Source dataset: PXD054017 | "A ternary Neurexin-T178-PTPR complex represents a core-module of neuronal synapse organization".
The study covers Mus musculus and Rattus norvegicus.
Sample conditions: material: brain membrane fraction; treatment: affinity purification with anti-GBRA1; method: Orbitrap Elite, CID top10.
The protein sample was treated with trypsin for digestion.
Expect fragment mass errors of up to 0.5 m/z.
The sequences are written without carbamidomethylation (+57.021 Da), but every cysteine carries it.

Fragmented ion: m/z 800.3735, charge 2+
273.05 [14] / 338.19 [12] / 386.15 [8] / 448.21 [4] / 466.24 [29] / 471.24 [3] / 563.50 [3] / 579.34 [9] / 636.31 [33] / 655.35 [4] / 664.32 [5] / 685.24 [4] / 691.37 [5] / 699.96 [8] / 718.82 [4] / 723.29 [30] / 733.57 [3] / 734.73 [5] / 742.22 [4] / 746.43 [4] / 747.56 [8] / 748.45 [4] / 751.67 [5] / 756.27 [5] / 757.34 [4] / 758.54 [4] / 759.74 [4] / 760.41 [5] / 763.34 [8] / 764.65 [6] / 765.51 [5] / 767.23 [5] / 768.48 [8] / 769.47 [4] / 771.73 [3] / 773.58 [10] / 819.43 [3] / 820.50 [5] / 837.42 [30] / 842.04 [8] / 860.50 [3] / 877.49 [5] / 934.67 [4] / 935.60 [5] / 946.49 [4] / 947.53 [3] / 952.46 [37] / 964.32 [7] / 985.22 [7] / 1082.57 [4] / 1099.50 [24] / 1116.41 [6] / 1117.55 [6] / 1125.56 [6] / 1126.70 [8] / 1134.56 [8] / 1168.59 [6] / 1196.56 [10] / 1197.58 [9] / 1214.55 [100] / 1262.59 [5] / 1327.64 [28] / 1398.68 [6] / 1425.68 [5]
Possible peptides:
#1 NSAIS[+27.9949]FDNSGIQYR (confidence 90%)
Modified residues: formylation on S5
Molecular formula: C68H102N20O25
Monoisotopic mass: 1598.7325 Da
Error: -0.0 ppm
Bond coverage: 12 of 13
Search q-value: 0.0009
Residues whose order the peaks leave open: N1-S2
Peak identities: y2 = 338.19; y3 = 466.24; y4 = 579.34; y5 = 636.31; y6 = 723.29; y7 = 837.42; y8 = 952.46; y9 = 1099.50; y10 = 1214.55; y11 = 1327.64; y11++ = 664.32; y12 = 1398.68; y12++ = 699.96; b3 = 273.05; b4 = 386.15; b7 = 763.34; b8 = 877.49; b9 = 964.32; b11 = 1134.56; b12 = 1262.59; b13 = 1425.68; y3-H2O = 448.21; y7-H2O = 819.43; y9-NH3 = 1082.57; y10-H2O = 1196.56; b7-NH3 = 746.43; b9-H2O = 946.49; b11-H2O = 1116.41; b11-NH3 = 1117.55; y10-H2O iso1 = 1197.58